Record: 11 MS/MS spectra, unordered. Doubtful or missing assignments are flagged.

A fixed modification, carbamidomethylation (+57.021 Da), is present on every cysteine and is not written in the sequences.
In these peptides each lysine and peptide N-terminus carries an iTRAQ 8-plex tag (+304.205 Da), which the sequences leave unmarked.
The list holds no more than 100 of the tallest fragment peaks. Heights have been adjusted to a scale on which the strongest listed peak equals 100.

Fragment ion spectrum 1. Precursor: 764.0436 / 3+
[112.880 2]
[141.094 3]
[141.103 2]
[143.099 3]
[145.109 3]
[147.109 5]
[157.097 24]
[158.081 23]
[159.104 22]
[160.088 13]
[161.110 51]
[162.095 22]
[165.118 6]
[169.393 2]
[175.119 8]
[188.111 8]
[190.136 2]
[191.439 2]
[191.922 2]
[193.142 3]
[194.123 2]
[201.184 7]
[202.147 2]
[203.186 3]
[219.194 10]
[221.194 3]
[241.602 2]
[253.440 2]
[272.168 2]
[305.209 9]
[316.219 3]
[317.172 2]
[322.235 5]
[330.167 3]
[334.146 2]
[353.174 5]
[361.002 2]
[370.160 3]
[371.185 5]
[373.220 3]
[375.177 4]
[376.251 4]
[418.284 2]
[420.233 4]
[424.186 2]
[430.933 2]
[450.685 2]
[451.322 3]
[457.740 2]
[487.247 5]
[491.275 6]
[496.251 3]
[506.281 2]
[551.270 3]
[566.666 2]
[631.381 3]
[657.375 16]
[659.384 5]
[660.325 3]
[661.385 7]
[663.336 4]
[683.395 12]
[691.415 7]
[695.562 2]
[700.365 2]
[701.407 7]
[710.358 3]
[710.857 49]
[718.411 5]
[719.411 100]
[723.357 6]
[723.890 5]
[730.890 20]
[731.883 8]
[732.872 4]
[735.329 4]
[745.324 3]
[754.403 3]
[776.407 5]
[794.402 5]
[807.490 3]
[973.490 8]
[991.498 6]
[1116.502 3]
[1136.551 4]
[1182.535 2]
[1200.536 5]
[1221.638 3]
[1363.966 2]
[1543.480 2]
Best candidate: ADVADQSVGTTM[Oxidation]ATASSTTR - 90%
Mods: oxidation on M12
Theoretical neutral mass: 2289.1061 Da
Share of listed intensity explained: 11%
Assigned peaks:
y1: 175.119
y7-H2O 2+: 353.174
b1: 376.251
b2: 491.275
y5: 551.270
b4: 661.385
y7: 723.357
b5: 776.407
y8: 794.402
b7-H2O: 973.490
b7: 991.498
y12-CH4SO: 1136.551
y12-H2O: 1182.535
y12: 1200.536

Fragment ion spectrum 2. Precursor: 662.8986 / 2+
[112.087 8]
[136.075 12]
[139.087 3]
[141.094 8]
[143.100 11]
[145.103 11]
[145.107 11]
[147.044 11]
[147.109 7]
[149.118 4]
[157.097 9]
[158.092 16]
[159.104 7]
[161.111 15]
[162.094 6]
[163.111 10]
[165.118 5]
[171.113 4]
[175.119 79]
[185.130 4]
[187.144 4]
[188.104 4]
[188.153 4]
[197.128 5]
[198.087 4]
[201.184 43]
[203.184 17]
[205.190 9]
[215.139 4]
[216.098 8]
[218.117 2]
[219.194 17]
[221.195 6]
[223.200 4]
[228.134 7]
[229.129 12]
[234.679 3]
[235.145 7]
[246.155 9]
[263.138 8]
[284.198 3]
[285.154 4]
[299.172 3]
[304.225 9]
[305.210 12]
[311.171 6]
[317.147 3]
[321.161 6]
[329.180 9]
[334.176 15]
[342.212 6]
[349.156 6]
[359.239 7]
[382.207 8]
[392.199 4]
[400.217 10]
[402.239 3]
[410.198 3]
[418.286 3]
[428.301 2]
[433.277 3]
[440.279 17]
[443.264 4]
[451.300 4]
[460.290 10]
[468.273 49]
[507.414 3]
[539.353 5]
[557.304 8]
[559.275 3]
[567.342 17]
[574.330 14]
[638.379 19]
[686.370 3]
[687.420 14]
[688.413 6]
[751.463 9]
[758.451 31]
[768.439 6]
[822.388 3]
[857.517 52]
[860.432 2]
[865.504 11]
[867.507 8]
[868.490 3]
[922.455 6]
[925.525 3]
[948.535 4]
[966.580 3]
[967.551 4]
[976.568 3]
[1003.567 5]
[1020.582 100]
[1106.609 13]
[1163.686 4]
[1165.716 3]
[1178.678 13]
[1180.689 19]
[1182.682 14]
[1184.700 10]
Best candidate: YVALNTLAR - 99%
Mods: only the fixed ones
Theoretical neutral mass: 1323.7817 Da
Share of listed intensity explained: 43%
Assigned peaks:
immonium R-NH3: 112.087
immonium Y: 136.075
y1-NH3: 158.092
y1: 175.119
y2-NH3: 229.129
y2: 246.155
internal-VAL: 284.198
internal-ALN: 299.172
whole tag: 305.210
internal-LNT-H2O: 311.171
internal-LNT: 329.180
y3-NH3: 342.212
y3: 359.239
internal-ALNT: 400.217
a1: 440.279
y4-NH3: 443.264
y4: 460.290
b1: 468.273
a2: 539.353
y5-NH3: 557.304
b2: 567.342
y5: 574.330
b3: 638.379
y6: 687.420
b4: 751.463
y7: 758.451
y8: 857.517
b5: 865.504
b6-H2O: 948.535

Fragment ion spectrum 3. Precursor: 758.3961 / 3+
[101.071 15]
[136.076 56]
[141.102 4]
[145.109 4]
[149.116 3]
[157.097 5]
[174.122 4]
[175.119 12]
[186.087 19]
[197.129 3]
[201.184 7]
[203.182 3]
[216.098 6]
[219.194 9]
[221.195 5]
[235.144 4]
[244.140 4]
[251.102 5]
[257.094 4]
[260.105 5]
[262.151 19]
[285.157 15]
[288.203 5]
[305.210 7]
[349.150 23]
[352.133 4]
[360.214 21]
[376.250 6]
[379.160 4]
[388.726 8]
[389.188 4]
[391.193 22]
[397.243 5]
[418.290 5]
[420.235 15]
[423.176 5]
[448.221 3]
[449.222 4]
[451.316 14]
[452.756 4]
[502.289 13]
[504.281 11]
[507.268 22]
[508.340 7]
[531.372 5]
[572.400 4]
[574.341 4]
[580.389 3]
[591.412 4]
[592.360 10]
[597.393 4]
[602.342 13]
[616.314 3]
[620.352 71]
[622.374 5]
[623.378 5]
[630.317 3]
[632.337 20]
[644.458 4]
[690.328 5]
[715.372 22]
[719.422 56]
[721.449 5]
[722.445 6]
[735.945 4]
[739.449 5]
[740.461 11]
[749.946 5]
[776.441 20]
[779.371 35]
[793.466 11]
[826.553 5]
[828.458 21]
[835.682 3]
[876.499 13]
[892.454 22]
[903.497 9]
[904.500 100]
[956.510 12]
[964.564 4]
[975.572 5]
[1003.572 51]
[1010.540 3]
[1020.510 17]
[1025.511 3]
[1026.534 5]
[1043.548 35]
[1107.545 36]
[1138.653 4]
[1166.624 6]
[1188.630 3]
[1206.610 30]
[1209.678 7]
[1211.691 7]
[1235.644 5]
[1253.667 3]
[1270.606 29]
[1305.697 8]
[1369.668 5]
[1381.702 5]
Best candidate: DSIVGQVYSQIM[Oxidation]QIESR - 99%
Mods: oxidation on M12
Theoretical neutral mass: 2272.1676 Da
Share of listed intensity explained: 71%
Assigned peaks:
immonium Q: 101.071
immonium Y: 136.076
internal-VG: 157.097
y1: 175.119
internal-GQ: 186.087
internal-SQ: 216.098
y2-H2O: 244.140
internal-YS: 251.102
y2: 262.151
internal-VGQ: 285.157
whole tag: 305.210
internal-YSQ: 379.160
y3: 391.193
b1: 420.235
internal-GQVY: 448.221
y4: 504.281
b2: 507.268
a3: 592.360
b3-H2O: 602.342
b3: 620.352
y5: 632.337
y6-CH4SO: 715.372
b4: 719.422
b5: 776.441
y6: 779.371
y7-CH4SO: 828.458
y7: 892.454
b6: 904.500
y8-CH4SO: 956.510
a7: 975.572
b7: 1003.572
y8: 1020.510
y9-CH4SO: 1043.548
y9: 1107.545
b8: 1166.624
y10-CH4SO: 1206.610
b9-H2O: 1235.644
b9: 1253.667
y10: 1270.606
y11: 1369.668
b10: 1381.702

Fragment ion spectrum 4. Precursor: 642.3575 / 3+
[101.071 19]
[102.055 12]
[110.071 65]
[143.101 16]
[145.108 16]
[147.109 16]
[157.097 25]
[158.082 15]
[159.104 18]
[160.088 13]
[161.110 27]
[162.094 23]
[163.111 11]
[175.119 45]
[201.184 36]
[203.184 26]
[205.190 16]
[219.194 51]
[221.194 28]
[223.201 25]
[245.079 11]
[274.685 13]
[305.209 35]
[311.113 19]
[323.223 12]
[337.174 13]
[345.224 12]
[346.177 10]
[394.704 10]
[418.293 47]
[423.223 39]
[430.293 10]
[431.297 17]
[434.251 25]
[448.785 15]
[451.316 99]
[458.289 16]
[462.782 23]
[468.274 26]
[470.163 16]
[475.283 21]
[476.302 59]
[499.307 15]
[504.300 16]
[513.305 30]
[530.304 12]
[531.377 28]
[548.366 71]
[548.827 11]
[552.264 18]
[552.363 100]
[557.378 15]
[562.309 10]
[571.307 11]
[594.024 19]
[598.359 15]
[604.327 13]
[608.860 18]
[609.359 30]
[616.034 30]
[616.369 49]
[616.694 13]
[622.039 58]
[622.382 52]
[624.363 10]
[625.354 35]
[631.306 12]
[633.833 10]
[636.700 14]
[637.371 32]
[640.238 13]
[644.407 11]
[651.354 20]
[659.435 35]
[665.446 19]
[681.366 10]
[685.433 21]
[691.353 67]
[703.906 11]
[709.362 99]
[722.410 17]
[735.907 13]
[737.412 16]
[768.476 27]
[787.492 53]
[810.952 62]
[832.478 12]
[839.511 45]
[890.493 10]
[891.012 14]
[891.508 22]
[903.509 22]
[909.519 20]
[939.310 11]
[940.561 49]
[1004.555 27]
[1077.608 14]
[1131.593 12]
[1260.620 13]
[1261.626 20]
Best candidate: ESTSPPLDELTK - 99%
Mods: only the fixed ones
Theoretical neutral mass: 1924.0614 Da
Share of listed intensity explained: 25%
Assigned peaks:
immonium E: 102.055
whole tag: 305.209
internal-PPLD: 423.223
b1: 434.251
y1: 451.316
internal-PPLDE: 552.264
y2: 552.363
b3-H2O: 604.327
y8 2+: 608.860
y3: 665.446
a4: 681.366
b4-H2O: 691.353
b4: 709.362
y11-H2O 2+: 737.412
y5-H2O: 891.508
y5: 909.519
b8: 1131.593
b9: 1260.620
b9 M+1: 1261.626

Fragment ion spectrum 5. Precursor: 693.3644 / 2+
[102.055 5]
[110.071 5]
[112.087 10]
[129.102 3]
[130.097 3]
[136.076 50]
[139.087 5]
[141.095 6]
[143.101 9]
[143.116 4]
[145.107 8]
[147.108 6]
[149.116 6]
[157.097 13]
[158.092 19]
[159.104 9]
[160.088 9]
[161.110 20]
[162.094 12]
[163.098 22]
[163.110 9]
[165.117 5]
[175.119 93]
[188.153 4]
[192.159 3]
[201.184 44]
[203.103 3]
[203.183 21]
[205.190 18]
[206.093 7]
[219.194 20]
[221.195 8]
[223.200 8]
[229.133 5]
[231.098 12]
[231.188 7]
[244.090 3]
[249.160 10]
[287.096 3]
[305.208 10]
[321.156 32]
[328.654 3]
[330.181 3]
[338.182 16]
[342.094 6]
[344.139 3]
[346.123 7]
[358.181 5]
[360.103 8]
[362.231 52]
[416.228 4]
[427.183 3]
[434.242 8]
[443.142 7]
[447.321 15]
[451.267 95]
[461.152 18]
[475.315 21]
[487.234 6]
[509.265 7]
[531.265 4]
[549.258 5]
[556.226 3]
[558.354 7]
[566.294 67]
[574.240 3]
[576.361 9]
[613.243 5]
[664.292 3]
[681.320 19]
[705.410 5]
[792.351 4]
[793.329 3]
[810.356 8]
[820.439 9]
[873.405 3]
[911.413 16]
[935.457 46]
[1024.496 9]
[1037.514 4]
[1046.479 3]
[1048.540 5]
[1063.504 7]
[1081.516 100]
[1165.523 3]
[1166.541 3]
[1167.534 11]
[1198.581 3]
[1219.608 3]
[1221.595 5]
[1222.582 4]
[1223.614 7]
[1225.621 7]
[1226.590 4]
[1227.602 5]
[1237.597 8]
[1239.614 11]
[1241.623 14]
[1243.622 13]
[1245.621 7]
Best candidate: GLTEDDLYR - 99%
Mods: only the fixed ones
Theoretical neutral mass: 1384.7141 Da
Share of listed intensity explained: 53%
Assigned peaks:
immonium E: 102.055
immonium R-NH3: 112.087
immonium Y: 136.076
y1-NH3: 158.092
y1: 175.119
internal-TE-CO: 203.103
internal-TE: 231.098
y2-NH3: 321.156
y2: 338.182
internal-EDD-H2O: 342.094
internal-TED: 346.123
internal-EDD: 360.103
b1: 362.231
y3-NH3: 434.242
a2: 447.321
y3: 451.267
internal-TEDD: 461.152
b2: 475.315
y4-NH3: 549.258
b3-H2O: 558.354
y4: 566.294
b3: 576.361
y5-NH3: 664.292
y5: 681.320
b4: 705.410
y6-H2O: 792.351
y6-NH3: 793.329
y6: 810.356
b5: 820.439
y7: 911.413
b6: 935.457
y8: 1024.496
b7: 1048.540

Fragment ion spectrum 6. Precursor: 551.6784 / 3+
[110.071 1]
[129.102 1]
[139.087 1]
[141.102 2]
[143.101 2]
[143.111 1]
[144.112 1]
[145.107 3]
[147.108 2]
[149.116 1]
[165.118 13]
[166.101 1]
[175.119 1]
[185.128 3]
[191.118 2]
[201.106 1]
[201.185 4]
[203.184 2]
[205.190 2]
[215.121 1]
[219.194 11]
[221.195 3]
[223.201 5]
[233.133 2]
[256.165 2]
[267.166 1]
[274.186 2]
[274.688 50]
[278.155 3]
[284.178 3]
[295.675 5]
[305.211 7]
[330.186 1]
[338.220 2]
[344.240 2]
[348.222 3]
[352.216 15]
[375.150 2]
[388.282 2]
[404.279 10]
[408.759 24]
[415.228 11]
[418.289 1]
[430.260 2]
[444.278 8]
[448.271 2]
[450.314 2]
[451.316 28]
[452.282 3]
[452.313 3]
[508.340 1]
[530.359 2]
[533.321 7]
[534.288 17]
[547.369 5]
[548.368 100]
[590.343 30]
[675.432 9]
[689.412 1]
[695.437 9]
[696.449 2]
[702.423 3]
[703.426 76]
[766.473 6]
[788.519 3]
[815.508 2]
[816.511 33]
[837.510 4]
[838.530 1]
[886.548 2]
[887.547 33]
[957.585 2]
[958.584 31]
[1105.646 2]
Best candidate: VEGLLAAFPK - 99%
Mods: only the fixed ones
Theoretical neutral mass: 1652.0123 Da
Share of listed intensity explained: 69%
Assigned peaks:
internal-LA: 185.128
internal-LAA: 256.165
y2 2+: 274.688
whole tag: 305.211
y3 2+: 348.222
b1: 404.279
y1: 451.316
y2-H2O: 530.359
b2: 533.321
y2: 548.368
b3: 590.343
a4: 675.432
y3: 695.437
b4: 703.426
y4: 766.473
a5: 788.519
b5: 816.511
y5: 837.510
b6: 887.547
b7: 958.584
b8: 1105.646

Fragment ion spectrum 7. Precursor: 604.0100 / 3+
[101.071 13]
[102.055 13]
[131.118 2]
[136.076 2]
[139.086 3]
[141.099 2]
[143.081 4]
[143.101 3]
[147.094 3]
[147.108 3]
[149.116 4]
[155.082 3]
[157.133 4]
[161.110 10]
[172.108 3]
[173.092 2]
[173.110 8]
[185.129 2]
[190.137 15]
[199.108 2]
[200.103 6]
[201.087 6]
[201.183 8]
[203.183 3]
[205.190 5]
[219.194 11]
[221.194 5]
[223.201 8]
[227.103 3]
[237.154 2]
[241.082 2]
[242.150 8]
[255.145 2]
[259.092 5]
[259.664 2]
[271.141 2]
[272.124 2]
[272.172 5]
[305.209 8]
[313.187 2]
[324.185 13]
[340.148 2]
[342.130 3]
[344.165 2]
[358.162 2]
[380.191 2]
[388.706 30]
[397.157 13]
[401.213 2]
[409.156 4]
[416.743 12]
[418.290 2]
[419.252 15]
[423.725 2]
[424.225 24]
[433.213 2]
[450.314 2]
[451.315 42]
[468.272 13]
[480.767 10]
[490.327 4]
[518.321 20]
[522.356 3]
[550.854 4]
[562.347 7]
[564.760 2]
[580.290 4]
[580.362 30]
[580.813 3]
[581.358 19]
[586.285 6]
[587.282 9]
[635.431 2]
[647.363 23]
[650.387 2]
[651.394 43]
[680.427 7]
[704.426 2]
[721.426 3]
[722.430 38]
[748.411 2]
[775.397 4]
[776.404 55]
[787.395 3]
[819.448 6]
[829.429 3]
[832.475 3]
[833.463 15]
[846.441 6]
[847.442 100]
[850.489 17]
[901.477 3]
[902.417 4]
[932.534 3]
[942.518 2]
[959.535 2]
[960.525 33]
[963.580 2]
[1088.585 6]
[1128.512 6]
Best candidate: NVEEAIQAAEK - 99%
Mods: only the fixed ones
Theoretical neutral mass: 1809.0094 Da
Share of listed intensity explained: 64%
Assigned peaks:
immonium Q: 101.071
immonium E: 102.055
internal-AA: 143.081
internal-AI-CO: 157.133
internal-QA-CO: 172.108
internal-EA-CO: 173.092
internal-AI: 185.129
internal-QA: 200.103
internal-EA: 201.087
internal-EE-H2O: 241.082
internal-IQ: 242.150
internal-EE: 259.092
internal-QAA: 271.141
internal-AAE: 272.124
whole tag: 305.209
internal-AIQ: 313.187
internal-VEE-H2O: 340.148
internal-VEE: 358.162
y5-H2O 2+: 416.743
b1: 419.252
y1: 451.315
a2: 490.327
b2: 518.321
y2-H2O: 562.347
y2: 580.362
b3: 647.363
y3: 651.394
y4-H2O: 704.426
y4: 722.430
a4: 748.411
b4: 776.404
a5: 819.448
b5-H2O: 829.429
y5-H2O: 832.475
y5-NH3: 833.463
b5: 847.442
y5: 850.489
a6: 932.534
b6-H2O: 942.518
b6: 960.525
y6: 963.580
b7: 1088.585

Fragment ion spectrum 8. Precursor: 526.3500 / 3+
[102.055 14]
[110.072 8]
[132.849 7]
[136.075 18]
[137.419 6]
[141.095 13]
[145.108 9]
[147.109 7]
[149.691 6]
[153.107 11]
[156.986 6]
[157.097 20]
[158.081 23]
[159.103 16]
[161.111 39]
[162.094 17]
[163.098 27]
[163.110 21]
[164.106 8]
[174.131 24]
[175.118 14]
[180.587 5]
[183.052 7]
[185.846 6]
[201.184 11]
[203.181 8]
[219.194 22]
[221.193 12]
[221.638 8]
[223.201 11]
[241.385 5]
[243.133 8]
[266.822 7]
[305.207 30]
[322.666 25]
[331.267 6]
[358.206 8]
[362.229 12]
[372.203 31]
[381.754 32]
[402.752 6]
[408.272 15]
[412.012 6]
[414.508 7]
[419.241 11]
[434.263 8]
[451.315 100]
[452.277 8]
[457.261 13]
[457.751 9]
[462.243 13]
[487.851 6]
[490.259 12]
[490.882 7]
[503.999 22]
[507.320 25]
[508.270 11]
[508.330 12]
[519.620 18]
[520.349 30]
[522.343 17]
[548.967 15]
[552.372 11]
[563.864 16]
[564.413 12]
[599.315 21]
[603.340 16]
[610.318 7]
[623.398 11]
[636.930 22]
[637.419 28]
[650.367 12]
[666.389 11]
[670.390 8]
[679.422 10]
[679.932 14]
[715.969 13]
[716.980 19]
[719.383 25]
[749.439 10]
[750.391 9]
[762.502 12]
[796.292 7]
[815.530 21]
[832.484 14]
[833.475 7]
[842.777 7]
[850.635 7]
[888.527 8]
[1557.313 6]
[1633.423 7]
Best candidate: IRGALPTIK - 70%
Assigned peaks:
y4 2+: 381.754
b5 2+: 408.272
y1: 451.315
b7 2+: 507.320
parent-H2O 3+: 520.349
b8 2+: 563.864
y4: 762.502
b5: 815.530

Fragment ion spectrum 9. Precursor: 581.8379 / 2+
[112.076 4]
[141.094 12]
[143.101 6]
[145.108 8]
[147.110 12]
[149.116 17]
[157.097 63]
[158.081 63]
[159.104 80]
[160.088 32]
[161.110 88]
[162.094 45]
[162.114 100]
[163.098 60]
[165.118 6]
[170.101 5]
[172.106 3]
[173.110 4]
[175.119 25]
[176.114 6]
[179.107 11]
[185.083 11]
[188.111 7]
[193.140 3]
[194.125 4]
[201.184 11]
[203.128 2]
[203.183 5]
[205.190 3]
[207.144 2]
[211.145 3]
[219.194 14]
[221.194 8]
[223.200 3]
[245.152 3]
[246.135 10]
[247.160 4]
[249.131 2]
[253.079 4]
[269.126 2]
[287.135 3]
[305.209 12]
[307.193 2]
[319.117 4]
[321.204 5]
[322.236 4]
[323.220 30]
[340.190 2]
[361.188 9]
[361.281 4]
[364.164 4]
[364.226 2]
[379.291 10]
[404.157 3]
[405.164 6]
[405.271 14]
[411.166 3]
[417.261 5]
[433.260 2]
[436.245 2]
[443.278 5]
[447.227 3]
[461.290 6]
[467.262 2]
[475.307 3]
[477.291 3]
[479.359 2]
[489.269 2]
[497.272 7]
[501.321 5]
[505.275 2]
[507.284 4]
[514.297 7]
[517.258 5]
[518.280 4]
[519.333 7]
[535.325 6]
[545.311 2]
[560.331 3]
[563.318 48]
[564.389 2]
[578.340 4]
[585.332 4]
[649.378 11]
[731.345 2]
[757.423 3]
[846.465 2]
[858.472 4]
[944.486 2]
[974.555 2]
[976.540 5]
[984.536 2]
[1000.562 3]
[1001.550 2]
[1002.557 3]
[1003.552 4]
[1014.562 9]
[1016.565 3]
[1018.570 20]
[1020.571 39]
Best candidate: TATAPIER - 90%
Mods: only the fixed ones
Theoretical neutral mass: 1161.6660 Da
Share of listed intensity explained: 7%
Assigned peaks:
y1: 175.119
y2-NH3: 287.135
whole tag: 305.209
b2: 477.291
y4-NH3: 497.272
y4: 514.297
b3-H2O: 560.331
b3: 578.340
y5: 585.332
b4: 649.378
y7: 757.423

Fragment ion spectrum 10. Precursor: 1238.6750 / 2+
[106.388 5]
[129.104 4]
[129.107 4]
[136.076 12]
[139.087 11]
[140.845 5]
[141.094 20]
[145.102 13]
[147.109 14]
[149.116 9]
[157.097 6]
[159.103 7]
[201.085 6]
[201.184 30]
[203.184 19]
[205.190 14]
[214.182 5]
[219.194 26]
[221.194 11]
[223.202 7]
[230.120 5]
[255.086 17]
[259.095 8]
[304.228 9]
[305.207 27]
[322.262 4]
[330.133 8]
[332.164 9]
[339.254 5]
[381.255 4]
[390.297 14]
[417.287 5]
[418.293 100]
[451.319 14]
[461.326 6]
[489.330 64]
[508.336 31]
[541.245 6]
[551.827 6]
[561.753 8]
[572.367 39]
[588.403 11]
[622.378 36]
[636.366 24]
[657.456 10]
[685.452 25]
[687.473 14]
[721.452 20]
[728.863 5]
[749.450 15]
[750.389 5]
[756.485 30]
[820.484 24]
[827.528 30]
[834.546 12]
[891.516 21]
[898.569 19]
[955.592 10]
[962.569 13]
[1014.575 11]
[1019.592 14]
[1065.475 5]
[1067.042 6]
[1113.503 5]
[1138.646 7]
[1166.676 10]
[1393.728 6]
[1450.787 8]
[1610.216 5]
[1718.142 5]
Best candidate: LAM[Oxidation]LAAAGFM[Oxidation]AQELVDGK - 99%
Mods: oxidation on M3 and oxidation on M10
Theoretical neutral mass: 2475.3327 Da
Share of listed intensity explained: 49%
Assigned peaks:
internal-AM[Oxidation]L: 332.164
a1: 390.297
b1: 418.293
y1: 451.319
b2: 489.330
y2: 508.336
b3-CH4SO: 572.367
b3: 636.366
b4-CH4SO: 685.452
a4: 721.452
b4: 749.450
b5-CH4SO: 756.485
b5: 820.484
b6-CH4SO: 827.528
b6: 891.516
b7: 962.569
b8: 1019.592
b9: 1166.676

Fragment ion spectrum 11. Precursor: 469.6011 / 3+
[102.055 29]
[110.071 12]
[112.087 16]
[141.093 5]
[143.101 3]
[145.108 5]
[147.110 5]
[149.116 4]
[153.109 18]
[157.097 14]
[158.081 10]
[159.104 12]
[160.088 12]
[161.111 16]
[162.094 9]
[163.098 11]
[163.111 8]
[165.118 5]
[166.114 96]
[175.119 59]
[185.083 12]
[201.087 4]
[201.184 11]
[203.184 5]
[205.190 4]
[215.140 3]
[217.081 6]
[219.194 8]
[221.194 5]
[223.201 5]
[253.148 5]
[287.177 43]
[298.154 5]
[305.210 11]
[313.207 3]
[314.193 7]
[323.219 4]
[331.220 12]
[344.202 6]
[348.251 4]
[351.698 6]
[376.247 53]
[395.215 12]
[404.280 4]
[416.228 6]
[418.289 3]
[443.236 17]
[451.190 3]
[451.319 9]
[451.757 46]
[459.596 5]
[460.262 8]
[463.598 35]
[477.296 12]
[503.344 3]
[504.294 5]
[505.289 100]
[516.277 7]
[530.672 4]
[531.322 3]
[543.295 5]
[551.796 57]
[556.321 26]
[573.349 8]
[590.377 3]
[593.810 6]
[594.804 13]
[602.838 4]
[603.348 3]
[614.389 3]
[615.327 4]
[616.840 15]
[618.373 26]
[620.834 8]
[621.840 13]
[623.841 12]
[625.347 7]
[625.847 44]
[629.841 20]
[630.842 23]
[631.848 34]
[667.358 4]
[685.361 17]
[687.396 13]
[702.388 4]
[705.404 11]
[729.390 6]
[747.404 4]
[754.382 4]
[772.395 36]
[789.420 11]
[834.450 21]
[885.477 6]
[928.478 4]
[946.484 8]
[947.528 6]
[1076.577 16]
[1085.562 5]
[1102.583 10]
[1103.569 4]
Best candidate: AELSELERR - 99%
Mods: only the fixed ones
Theoretical neutral mass: 1405.7832 Da
Share of listed intensity explained: 58%
Assigned peaks:
immonium E: 102.055
immonium R-NH3: 112.087
y2 2+: 166.114
y1: 175.119
internal-SE: 217.081
y4 2+: 287.177
whole tag: 305.210
y2-H2O: 313.207
y2-NH3: 314.193
y2: 331.220
a1: 348.251
y5 2+: 351.698
b1: 376.247
y6 2+: 395.215
y3-NH3: 443.236
y7 2+: 451.757
y3: 460.262
parent-H2O 3+: 463.598
a2: 477.296
b2: 505.289
y8 2+: 516.277
y4-NH3: 556.321
y4: 573.349
a3: 590.377
b8 2+: 616.840
b3: 618.373
y5-NH3: 685.361
b4-H2O: 687.396
y5: 702.388
b4: 705.404
y6-NH3: 772.395
y6: 789.420
b5: 834.450
y7-NH3: 885.477
b6: 947.528
b7: 1076.577

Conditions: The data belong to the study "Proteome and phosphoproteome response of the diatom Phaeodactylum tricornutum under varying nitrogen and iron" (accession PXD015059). Species of origin: Phaeodactylum tricornutum. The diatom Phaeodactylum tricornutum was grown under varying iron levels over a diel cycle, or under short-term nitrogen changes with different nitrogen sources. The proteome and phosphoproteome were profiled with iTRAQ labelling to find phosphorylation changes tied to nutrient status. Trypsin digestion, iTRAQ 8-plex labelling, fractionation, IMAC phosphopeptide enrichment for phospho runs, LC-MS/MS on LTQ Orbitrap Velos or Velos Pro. Protease: trypsin. Instrument | LTQ Orbitrap Velos.